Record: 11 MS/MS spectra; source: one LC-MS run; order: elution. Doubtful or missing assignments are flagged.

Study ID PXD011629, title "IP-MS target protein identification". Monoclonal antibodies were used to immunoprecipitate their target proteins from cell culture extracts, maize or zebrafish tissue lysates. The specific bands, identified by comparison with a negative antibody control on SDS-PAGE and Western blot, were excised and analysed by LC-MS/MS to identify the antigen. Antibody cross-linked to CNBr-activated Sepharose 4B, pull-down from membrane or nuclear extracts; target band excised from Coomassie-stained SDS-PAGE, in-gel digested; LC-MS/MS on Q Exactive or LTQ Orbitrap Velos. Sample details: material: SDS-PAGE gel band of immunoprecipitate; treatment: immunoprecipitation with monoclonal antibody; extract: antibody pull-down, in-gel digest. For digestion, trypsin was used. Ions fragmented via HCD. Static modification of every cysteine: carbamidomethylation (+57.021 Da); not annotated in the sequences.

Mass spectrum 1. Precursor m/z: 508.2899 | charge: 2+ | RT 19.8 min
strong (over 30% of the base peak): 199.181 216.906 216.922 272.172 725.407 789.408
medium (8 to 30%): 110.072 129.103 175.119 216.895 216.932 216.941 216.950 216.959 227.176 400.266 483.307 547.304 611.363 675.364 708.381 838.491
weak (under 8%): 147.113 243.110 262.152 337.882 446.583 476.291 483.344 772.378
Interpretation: IINQM(ox)KPR, 0.99
Modified residues: oxidation on M5; Error: +0.8 ppm; Matched intensity: 59%; Bonds covered: 6 of 7; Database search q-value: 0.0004; Order not shown by the fragments: none
Peak labels: y1 175.119, y2 272.172, y3 400.266, y4 547.304, y5 675.364, y6 789.408, b2 227.176, y4-CH4SO 483.307, y5-CH4SO 611.363, y6-CH4SO 725.407, y6-NH3 772.378, y7-CH4SO 838.491, a2 199.181, parent-CH4SO++ 476.291

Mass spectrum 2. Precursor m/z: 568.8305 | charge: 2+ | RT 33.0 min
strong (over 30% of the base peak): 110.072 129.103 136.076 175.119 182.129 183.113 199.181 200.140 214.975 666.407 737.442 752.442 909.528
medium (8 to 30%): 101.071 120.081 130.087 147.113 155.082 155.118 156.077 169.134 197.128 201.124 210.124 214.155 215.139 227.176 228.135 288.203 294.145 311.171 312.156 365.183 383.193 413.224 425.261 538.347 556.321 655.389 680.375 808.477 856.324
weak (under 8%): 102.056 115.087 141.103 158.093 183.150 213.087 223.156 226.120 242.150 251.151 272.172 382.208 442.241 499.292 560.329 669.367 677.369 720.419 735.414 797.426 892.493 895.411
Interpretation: QVTAAQLHLR, 0.99
Modified residues: none; Error: +0.2 ppm; Matched intensity: 48%; Bonds covered: 8 of 9; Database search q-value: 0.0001; From protein: Large ribosomal subunit protein uL13m (MRPL13, Q9BYD1); Residues: 89-98; Order not shown by the fragments: Q1-V2
Peak labels: y1 175.119, y2 288.203, y3 425.261, y4 538.347, y5 666.407, y6 737.442, y7 808.477, y8 909.528, b2 228.135, y1-NH3 158.093, y6-NH3 720.419, y8-NH3 892.493, b2-H2O 210.124, b3-H2O 311.171, b3-NH3 312.156, b4-H2O 382.208, b4-NH3 383.193, a1 101.071, a2 200.140, int. VT-H2O 183.113, int. VT 201.124, int. QL-CO 214.155, int. LH-CO 223.156, int. QL 242.150, int. LH 251.151, imm. H 110.072

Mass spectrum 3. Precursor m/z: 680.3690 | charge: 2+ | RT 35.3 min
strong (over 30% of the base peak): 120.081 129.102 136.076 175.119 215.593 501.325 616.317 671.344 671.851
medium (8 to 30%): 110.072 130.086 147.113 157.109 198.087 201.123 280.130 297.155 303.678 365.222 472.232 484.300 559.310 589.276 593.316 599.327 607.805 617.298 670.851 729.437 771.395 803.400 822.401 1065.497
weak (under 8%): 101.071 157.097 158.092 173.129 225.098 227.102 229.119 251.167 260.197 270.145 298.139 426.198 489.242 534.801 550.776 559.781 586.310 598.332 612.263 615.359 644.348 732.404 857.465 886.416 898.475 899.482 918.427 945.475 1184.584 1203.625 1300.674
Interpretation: unidentified

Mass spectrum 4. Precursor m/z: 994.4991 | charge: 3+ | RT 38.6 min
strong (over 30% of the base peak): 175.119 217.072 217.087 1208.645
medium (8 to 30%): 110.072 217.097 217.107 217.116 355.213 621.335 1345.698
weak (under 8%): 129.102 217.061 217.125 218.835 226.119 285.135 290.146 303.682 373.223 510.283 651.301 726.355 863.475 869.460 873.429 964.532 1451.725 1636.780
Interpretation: KPFHTDNPSIQGQWHPFTNKPTTFR, 0.90
Modified residues: none; Error: +0.7 ppm; Matched intensity: 58%; Bonds covered: 9 of 24; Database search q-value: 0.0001; From protein: Large ribosomal subunit protein mL43 (MRPL43, Q8N983); Residues: 117-141; Order not shown by the fragments: K1-F3, T5-D6, N7-W14, P16-F17, N19-K20, P21-F24
Peak labels: y1 175.119, y5 621.335, y7 863.475, y8 964.532, y10 1208.645, y11 1345.698, b3 373.223, b4 510.283, b6 726.355, b14 1636.780, b3-H2O 355.213, int. FH 285.135, imm. H 110.072

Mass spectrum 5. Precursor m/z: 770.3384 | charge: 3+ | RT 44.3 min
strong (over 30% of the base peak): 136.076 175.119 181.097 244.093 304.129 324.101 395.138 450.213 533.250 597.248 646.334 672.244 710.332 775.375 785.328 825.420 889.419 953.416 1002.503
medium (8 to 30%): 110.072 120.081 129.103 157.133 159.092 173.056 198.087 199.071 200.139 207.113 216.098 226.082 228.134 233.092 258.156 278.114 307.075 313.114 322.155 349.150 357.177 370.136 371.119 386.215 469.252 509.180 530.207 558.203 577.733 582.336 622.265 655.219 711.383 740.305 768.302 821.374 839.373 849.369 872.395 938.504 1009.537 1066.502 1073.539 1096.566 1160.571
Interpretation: YCAYNIGDQSAINELM(ox)QM(ox)R, 0.99
Modified residues: oxidation on M16 and oxidation on M18; Error: +0.5 ppm; Matched intensity: 60%; Bonds covered: 13 of 18; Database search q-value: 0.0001; From protein: Signal recognition particle subunit SRP68 (SRP68, Q9UHB9); Residues: 246-264; Order not shown by the fragments: Y1-C2, G7-A11
Peak labels: y1 175.119, y2 322.155, y3 450.213, y4 597.248, y5 710.332, y6 839.373, y7 953.416, y8 1066.502, b2 324.101, b3 395.138, b4 558.203, b5 672.244, b6 785.328, y2-CH4SO 258.156, y3-CH4SO 386.215, y4-CH4SO 533.250, y5-CH4SO 646.334, y6-CH4SO 775.375, y7-CH4SO 889.419, y8-CH4SO 1002.503, y9-CH4SO 1073.539, y10-CH4SO 1160.571, b5-NH3 655.219, b6-NH3 768.302, a4 530.207, int. AYN 349.150, int. INE 357.177, int. CAYN 509.180, imm. Y 136.076

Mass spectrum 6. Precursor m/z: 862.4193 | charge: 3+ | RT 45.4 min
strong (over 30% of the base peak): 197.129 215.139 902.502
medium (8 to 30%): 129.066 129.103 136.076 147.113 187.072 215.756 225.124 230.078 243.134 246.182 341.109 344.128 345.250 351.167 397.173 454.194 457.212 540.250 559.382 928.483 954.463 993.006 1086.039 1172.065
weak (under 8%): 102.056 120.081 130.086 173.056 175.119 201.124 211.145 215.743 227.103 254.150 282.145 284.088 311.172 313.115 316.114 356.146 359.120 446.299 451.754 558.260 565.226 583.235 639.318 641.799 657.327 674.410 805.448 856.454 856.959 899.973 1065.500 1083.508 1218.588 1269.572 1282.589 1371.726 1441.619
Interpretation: EIGDGEEGSGQRPEEIPMDLTVVK, 0.99
Modified residues: none; Error: +1.3 ppm; Matched intensity: 71%; Bonds covered: 15 of 23; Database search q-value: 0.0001; From protein: Box C/D snoRNA protein 1 (ZNHIT6, Q9NWK9); Residues: 56-79; Order not shown by the fragments: E1-I2, G3-D4, G5-E6, G10-E14, E15-I16
Peak labels: y1 147.113, y2 246.182, y3 345.250, y4 446.299, y5 559.382, y6 674.410, y7 805.448, y8 902.502, y8++ 451.754, y15++ 856.454, y16++ 899.973, y17++ 928.483, y18++ 993.006, y20++ 1086.039, y22++ 1172.065, b2 243.134, b14 1441.619, y1-H2O 129.103, y1-NH3 130.086, b2-H2O 225.124, b3-H2O 282.145, b4-H2O 397.173, b5-H2O 454.194, b6-H2O 583.235, a1 102.056, a2 215.139, int. GD 173.056, int. GE 187.072, int. TV 201.124, int. IP 211.145, int. PE 227.103, int. GDG 230.078, int. GEE 316.114, int. PMD 344.128, int. PEE 356.146, int. GDGE 359.120, int. IPMD 457.212, int. PMDLT 558.260, int. PMDLTV 657.327, y15++ M+1 856.959

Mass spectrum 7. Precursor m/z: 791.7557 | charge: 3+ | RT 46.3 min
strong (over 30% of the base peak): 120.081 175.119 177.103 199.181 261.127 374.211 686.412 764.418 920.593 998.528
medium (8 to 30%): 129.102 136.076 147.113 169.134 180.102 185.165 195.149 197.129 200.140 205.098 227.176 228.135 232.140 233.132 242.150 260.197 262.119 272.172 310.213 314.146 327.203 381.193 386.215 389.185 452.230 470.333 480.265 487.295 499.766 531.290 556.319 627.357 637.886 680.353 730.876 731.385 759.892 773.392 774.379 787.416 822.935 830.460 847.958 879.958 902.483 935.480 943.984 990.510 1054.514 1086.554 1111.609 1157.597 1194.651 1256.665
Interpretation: LLM(ox)LQNALTTM(ox)LPHHAGLNPR, 0.99
Modified residues: oxidation on M3 and oxidation on M11; Error: -0.2 ppm; Matched intensity: 50%; Bonds covered: 16 of 20; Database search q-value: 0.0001; From protein: Cleavage and polyadenylation specificity factor subunit 1 (CPSF1, Q10570); Residues: 1359-1379; Order not shown by the fragments: T10-M11, P13-H14, G17-L18
Peak labels: y1 175.119, y2 272.172, y3 386.215, y5 556.319, y6 627.357, y7 764.418, y9 998.528, y9++ 499.766, y10 1111.609, y12++ 680.353, y13++ 730.876, y14++ 787.416, y15++ 822.935, y16++ 879.958, y17++ 943.984, b2 227.176, b3 374.211, b4 487.295, y11-CH4SO 1194.651, y16-CH4SO++ 847.958, y17-NH3++ 935.480, b3-CH4SO 310.213, a2 199.181, int. LM(ox)-CO 233.132, int. LQ 242.150, int. LM(ox) 261.127, int. QNA 314.146, int. M(ox)LQ 389.185
Probably co-isolated: NLVVAGTSQLYVYR/2 at m/z 791.93, with b2 228.135, b3 327.203, y9 1086.554, y10 1157.597, y11 1256.665

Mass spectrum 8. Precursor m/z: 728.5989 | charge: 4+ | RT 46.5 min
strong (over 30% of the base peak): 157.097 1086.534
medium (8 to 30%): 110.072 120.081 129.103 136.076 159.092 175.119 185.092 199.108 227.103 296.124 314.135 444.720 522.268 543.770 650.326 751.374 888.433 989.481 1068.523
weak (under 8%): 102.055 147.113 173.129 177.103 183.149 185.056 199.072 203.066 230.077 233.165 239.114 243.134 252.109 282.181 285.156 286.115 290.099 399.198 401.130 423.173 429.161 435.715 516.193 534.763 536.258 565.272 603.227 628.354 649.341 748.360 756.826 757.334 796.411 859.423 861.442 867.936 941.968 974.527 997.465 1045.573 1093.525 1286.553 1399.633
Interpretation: SPESDSIQWFHNGNLIPTHTQPSYR, 0.99
Modified residues: none; Error: -0.7 ppm; Matched intensity: 81%; Bonds covered: 12 of 24; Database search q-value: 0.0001; Order not shown by the fragments: S1-P2, S4-D5, I7-F10, H11-I16, P22-Y24
Peak labels: y1 175.119, y4 522.268, y5 650.326, y6 751.374, y7 888.433, y7++ 444.720, y8 989.481, y9 1086.534, y9++ 543.770, y15++ 867.936, b2 185.092, b3 314.135, b5 516.193, b6 603.227, y7-H2O++ 435.715, y9-H2O 1068.523, y9-H2O++ 534.763, y15-NH3++ 859.423, b3-H2O 296.124, a2 157.097, int. SD-H2O 185.056, int. PT 199.108, int. SD 203.066, int. PE 227.103, int. TH 239.114, int. HN 252.109, int. GNL 285.156, int. NGN 286.115, int. SDS 290.099, int. NGNL 399.198, int. HNGN 423.173, int. PESD 429.161, int. PTHTQ 565.272, imm. E 102.055, imm. H 110.072, imm. F 120.081, imm. Y 136.076, imm. W 159.092

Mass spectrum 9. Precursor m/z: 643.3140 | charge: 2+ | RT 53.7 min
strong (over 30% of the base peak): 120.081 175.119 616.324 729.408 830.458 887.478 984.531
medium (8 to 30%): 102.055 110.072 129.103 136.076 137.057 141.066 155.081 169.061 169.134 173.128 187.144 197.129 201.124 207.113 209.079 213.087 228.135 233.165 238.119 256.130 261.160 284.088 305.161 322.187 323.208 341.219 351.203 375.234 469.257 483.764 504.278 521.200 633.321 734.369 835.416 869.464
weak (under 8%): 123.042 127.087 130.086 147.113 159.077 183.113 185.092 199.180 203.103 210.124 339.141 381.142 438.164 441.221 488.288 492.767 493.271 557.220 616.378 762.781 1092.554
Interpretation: EGDPGTIFFFR, 0.99
Modified residues: none; Error: -0.3 ppm; Matched intensity: 69%; Bonds covered: 8 of 10; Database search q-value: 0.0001; From protein: Required for meiotic nuclear division protein 1 homolog (RMND1, Q9NWS8); Residues: 220-230; Order not shown by the fragments: E1-D3
Peak labels: y1 175.119, y2 322.187, y3 469.257, y4 616.324, y5 729.408, y6 830.458, y7 887.478, y8 984.531, y8++ 492.767, b6 557.220, y2-NH3 305.161, y7-H2O 869.464, y8-H2O++ 483.764, b2-H2O 169.061, b3-H2O 284.088, b4-H2O 381.142, b5-H2O 438.164, a1 102.055, a2 159.077, int. PG-CO 127.087, int. PG 155.081, int. DP-CO 185.092, int. DP 213.087, int. IF-CO 233.165, int. PGT-H2O 238.119, int. PGT 256.130, int. IF 261.160, imm. F 120.081, y8++ M+1 493.271
Probably co-isolated: KLFIGGLSFETTEESLR/3 at m/z 643.01, with y3 375.234, y4 504.278, b6 616.378, y5 633.321, y6 734.369, y7 835.416

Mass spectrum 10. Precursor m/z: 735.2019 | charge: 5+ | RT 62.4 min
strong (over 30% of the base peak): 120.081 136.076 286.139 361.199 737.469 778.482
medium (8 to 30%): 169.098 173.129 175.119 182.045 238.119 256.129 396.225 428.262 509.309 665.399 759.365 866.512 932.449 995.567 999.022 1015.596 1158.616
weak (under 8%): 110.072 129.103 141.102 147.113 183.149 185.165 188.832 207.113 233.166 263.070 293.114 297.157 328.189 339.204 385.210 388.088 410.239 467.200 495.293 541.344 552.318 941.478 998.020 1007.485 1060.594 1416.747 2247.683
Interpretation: LPAGAVVGIPASFLGDLVINTNHPVVIHGHTVDWR, 0.90
Modified residues: none; Error: -0.1 ppm; Matched intensity: 61%; Bonds covered: 10 of 34; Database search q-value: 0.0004; From protein: Transmembrane protein 177 (TMEM177, Q53S58); Residues: 98-132; Order not shown by the fragments: L1-G4, V7-G8, P10-V18, N20-I27, H28-D33
Peak labels: y1 175.119, y2 361.199, y8 1007.485, y16++ 941.478, y17++ 998.020, b4 339.204, b5 410.239, b6 509.309, b8 665.399, b9 778.482, b12-H2O 1015.596, a2 183.149, int. PA-CO 141.102, int. PA 169.098, int. PAS-H2O 238.119, int. PAS 256.129, int. LGD 286.139, int. PAGA 297.157, int. DLV 328.189, int. GDLV 385.210, int. PAGAV 396.225, int. NTNH 467.200, int. PAGAVV 495.293, imm. H 110.072, imm. F 120.081

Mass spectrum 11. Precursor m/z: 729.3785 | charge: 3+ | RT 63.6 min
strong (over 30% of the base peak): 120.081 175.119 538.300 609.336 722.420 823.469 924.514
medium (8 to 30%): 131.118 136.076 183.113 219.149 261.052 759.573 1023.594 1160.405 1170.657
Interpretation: LCSELGLGGEFVTTIAYSIR, 0.90
Modified residues: only the fixed ones; Error: +2.2 ppm; Matched intensity: 85%; Bonds covered: 8 of 19; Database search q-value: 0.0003; Order not shown by the fragments: L1-E10, Y17-I19
Peak labels: y1 175.119, y4 538.300, y5 609.336, y6 722.420, y7 823.469, y8 924.514, y9 1023.594, y10 1170.657, imm. F 120.081, imm. Y 136.076